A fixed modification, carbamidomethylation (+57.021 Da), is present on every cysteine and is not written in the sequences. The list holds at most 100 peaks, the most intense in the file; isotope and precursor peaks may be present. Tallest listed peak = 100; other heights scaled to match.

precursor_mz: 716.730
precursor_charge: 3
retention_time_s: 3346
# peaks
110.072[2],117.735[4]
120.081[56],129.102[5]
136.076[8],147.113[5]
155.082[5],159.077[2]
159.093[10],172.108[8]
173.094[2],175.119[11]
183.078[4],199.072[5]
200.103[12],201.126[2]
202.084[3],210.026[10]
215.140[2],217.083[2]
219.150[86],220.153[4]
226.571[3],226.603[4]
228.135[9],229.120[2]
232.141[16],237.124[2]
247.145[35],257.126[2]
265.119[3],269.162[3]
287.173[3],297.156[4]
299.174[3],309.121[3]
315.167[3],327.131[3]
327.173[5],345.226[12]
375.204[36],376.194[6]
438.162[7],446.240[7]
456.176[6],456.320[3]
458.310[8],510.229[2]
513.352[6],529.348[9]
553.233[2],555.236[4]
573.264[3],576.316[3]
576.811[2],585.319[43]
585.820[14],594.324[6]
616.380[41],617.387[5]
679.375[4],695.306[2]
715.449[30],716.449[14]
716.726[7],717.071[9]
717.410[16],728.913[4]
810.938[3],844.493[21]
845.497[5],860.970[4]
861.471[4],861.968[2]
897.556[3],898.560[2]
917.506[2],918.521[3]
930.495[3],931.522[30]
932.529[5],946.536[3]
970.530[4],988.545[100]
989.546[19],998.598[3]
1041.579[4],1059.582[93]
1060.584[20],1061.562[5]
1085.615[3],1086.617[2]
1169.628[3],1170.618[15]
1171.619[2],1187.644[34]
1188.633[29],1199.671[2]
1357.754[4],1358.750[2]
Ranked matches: {"GGSLLTYVSANSTGDVLPIKR": "fairly confident, 90%"}
PTMs: none
Chemical formula: C94H158N26O31
Backbone bonds with an ion: 11 of 20
Precursor neutral mass: 2147.168 Da
Peptide ends: one end was not made by the enzyme
Assigned peaks: 136.076 (imm(Y)), 175.119 (y1), 202.084 (b3), 287.173 (a4), 297.156 (b4-H2O), 315.167 (b4), 513.352 (y4), 679.375 (y13²⁺), 716.726 (prec³⁺), 728.913 (y14²⁺), 860.970 (y16²⁺), 861.471 (y16²⁺ isotope), 861.968 (y16²⁺ 2nd isotope), 897.556 (y8), 898.560 (y8 isotope), 917.506 (y17²⁺), 998.598 (y9), 1085.615 (y10), 1086.617 (y10 isotope), 1199.671 (y11), 1357.754 (y13), 1358.750 (y13 isotope)

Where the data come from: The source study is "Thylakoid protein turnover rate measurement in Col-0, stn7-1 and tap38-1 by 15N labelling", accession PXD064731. organism=Arabidopsis thaliana. Experimental condition: strain: Col-0; genotype: wild type; treatment: 15N metabolic labelling. The digesting enzyme was trypsin. The instrument in this experiment was Orbitrap Exploris 240; ions were fragmented by HCD.